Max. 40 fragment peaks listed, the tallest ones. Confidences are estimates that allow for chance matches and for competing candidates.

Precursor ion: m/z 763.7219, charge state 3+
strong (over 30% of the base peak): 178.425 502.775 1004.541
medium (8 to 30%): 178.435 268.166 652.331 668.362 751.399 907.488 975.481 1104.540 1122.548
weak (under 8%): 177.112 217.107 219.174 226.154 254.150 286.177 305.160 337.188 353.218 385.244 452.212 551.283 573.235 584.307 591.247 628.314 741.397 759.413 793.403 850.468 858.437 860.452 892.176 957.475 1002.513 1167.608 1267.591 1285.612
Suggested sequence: ATLVC[Carbamidomethyl]TITDFYPGVVTVDW[Trp->Kynurenin]K (confidence 90%)
Calculated monoisotopic mass: 2288.1399 Da
Precursor error: +1.7 ppm
Measured neutral mass: 2288.144 Da
Identified fragments: 337.188 (y2), 452.212 (y3), 551.283 (y4), 652.331 (y5), 751.399 (y6), 850.468 (y7), 907.488 (y8), 1004.541 (y9), 502.775 (y9++), 1167.608 (y10), 584.307 (y10++), 286.177 (b3), 385.244 (b4), 759.413 (b7), 860.452 (b8), 975.481 (b9), 1122.548 (b10), 1285.612 (b11), 268.166 (b3-H2O), 628.314 (b6-H2O), 741.397 (b7-H2O), 957.475 (b9-H2O), 1104.540 (b10-H2O), 254.150 (int(PGV)), 353.218 (int(PGVV))

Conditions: The biological material was derived from Homo sapiens. Sample details: material: synovial fluid, immunoprecipitated; clinical group: rheumatoid arthritis. The protein sample was treated with trypsin for digestion. Fragmentation by HCD; spectra measured on Orbitrap Fusion Lumos.